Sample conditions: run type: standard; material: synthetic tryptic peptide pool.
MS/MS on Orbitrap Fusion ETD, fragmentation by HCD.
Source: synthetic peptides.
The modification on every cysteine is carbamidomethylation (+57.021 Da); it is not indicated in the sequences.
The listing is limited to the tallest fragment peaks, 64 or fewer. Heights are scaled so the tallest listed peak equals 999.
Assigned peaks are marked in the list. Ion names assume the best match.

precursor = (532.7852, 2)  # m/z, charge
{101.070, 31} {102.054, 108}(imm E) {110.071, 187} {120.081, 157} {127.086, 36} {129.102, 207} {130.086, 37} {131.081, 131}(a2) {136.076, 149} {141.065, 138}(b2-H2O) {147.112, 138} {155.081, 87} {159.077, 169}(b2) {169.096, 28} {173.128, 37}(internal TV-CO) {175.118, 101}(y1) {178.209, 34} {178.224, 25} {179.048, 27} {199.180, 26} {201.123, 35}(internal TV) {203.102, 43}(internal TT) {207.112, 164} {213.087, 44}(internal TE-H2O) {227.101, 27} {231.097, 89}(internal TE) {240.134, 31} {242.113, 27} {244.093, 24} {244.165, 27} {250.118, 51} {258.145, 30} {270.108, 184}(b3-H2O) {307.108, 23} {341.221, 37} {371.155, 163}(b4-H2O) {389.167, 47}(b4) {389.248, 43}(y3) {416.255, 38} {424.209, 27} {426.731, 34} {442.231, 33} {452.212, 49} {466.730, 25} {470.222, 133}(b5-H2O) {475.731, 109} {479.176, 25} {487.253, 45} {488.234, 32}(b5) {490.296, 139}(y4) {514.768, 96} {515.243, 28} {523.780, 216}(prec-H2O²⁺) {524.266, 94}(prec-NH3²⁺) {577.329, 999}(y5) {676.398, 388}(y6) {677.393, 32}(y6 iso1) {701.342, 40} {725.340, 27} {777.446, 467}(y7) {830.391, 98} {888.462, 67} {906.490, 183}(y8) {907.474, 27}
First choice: GTETVSTTLR (prob. 99%)
Chemical formula: C43H77N13O18 | Theoretical neutral mass: 1063.5510 Da | Matched intensity: 63% | Bonds covered: 7 of 9 | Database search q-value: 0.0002 | Observed mass: 1063.556 Da